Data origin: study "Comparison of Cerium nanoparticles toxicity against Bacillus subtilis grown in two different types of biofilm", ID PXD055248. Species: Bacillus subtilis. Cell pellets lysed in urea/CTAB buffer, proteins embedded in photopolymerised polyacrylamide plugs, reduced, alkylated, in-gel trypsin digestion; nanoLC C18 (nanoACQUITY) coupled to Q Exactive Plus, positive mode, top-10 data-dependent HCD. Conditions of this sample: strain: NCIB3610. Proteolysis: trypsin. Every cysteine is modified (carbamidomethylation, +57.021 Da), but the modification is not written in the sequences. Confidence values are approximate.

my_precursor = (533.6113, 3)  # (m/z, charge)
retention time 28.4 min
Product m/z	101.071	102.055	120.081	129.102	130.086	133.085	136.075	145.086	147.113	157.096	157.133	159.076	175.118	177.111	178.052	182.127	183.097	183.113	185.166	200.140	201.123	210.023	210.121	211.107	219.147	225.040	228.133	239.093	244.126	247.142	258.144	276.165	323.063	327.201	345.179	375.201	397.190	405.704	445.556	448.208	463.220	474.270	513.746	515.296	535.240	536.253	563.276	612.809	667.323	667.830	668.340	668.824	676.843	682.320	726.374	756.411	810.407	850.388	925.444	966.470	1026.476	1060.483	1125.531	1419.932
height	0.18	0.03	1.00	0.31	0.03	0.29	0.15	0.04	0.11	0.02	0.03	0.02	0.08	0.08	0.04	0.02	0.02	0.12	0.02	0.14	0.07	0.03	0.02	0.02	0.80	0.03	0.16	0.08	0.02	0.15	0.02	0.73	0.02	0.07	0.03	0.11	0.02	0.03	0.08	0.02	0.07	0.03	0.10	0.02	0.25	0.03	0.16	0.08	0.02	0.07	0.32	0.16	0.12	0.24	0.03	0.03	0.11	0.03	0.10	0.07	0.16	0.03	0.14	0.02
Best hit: FVQVVTDKFSGDTR
Confidence: confident
Modified residues: none
Formula: C71H111N19O23
Calculated mass: 1597.8100 Da
Error: +1.3 ppm
Explained intensity: 74%
Bond coverage: 12 of 13
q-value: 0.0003
Source protein: Putative dipeptidase YtjP (ytjP, O34944)
Residues whose order the peaks leave open: G11-D12
Annotation: 101.071 (imm. Q) | 120.081 (imm. F) | 175.118 (y1) | 183.113 (int VT-H2O) | 200.140 (int VQ-CO) | 201.123 (int VT) | 219.147 (a2) | 228.133 (int VQ) | 244.126 (int DK) | 247.142 (b2) | 276.165 (y2) | 327.201 (int VQV) | 375.201 (b3) | 397.190 (y7-NH3++) | 405.704 (y7++) | 448.208 (y4) | 463.220 (y8++) | 474.270 (b4) | 513.746 (y9++) | 535.240 (y5) | 563.276 (y10++) | 612.809 (y11++) | 667.830 (y12-H2O++) | 668.340 (y12-NH3++) | 676.843 (y12++) | 682.320 (y6) | 726.374 (y13++) | 810.407 (y7) | 925.444 (y8) | 1026.476 (y9) | 1125.531 (y10)